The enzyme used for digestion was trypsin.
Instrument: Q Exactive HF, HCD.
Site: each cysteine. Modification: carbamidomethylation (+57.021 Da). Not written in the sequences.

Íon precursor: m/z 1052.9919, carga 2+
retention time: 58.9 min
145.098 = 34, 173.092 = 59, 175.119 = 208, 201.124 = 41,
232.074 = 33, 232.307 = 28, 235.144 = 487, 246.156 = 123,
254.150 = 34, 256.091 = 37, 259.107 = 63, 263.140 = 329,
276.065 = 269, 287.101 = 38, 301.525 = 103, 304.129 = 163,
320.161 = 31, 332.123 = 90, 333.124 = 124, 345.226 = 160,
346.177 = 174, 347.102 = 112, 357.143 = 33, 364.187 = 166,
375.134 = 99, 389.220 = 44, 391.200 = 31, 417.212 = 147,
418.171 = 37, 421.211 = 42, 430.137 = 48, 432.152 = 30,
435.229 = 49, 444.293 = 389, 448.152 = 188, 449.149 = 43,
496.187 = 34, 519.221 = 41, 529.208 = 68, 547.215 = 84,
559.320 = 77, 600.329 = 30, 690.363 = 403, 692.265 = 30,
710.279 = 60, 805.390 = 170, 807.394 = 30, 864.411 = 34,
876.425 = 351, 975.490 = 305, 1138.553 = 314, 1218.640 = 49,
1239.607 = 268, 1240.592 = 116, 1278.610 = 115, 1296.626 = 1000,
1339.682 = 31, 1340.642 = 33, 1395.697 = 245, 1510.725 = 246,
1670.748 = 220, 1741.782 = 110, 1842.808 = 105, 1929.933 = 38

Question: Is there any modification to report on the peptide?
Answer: None.

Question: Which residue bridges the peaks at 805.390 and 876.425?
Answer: It works out to 71.035, which fits alanine (A) (residue mass 71.037).

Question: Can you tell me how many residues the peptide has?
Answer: Residue count: 19.

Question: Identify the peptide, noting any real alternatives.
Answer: YVTACDVGTYVADMDVVAR (confidence 0.99)

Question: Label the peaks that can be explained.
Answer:
| m/z | ion |
|---|---|
| 175.12 | y1 |
| 246.16 | y2 |
| 345.23 | y3 |
| 444.29 | y4 |
| 559.32 | y5 |
| 690.36 | y6 |
| 805.39 | y7 |
| 876.43 | y8 |
| 975.49 | y9 |
| 1138.55 | y10 |
| 1239.61 | y11 |
| 1296.63 | y12 |
| 1395.70 | y13 |
| 1510.73 | y14 |
| 1670.75 | y15 |
| 1741.78 | y16 |
| 263.14 | b2 |
| 364.19 | b3 |
| 435.23 | b4 |
| 710.28 | b6 |
| 1278.61 | y12-H2O |
| 346.18 | b3-H2O |
| 417.21 | b4-H2O |
| 692.27 | b6-H2O |
| 235.14 | a2 |
| 145.10 | int TA-CO |
| 173.09 | int TA |
| 201.12 | int VT |
| 232.07 | int AC |
| 276.07 | int CD |
| 333.12 | int TAC |
| 347.10 | int ACD |
| 375.13 | int CDV |
| 421.21 | int VGTY |
| 432.15 | int CDVG |
| 448.15 | int TACD |

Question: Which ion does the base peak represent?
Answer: Peak m/z 1296.626 -> y12: the last 12 residues (GTYVADMDVVAR), charge 1+.

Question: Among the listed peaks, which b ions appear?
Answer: b2, b3, b4 and b6.

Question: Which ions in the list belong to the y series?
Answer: y1, y2, y3, y4, y5, y6, y7, y8, y9, y10, y11, y12, y13, y14, y15 and y16.